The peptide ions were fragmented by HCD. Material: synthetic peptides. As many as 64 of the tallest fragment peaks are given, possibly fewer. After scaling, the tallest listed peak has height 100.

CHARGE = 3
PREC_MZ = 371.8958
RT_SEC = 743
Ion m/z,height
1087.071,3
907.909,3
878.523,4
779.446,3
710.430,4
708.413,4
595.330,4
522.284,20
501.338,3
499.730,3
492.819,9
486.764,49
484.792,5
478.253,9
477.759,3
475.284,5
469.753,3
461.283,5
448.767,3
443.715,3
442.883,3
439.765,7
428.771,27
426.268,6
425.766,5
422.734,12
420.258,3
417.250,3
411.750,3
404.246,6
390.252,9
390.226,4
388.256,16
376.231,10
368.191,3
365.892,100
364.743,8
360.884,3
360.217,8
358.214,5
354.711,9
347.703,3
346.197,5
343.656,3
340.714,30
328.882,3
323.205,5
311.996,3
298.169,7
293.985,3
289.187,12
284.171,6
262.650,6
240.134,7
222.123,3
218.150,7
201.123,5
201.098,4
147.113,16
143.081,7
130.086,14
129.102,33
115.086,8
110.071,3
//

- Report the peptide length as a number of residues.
  The peptide is 10 residues long.

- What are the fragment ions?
  - precursor-H2O 3+, 365.89
- y1-H2O, 129.10
- y8 2+, 428.77
- y1, 147.11
- y4, 388.26
- y1-NH3, 130.09
- y3, 289.19
- b6-H2O 2+, 354.71
- y9 2+, 492.82
- y7 2+, 364.74
- internal AA-CO, 115.09
- y2, 218.15
- b2-H2O, 240.13
- internal AA, 143.08
- b5-H2O 2+, 298.17
- b8-H2O 2+, 439.77
- b7-H2O 2+, 404.25
- b4-H2O 2+, 262.65
- b9-H2O 2+, 475.28
- y2-NH3, 201.12
- b5-H2O, 595.33
- b6-H2O, 708.41
- b8-H2O, 878.52
- y5, 501.34
- y8-NH3 2+, 420.26
- b8 2+, 448.77
- y9 3+, 328.88
- b3-H2O, 368.19

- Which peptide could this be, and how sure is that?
  EKQRALVAAK [very high, 99%]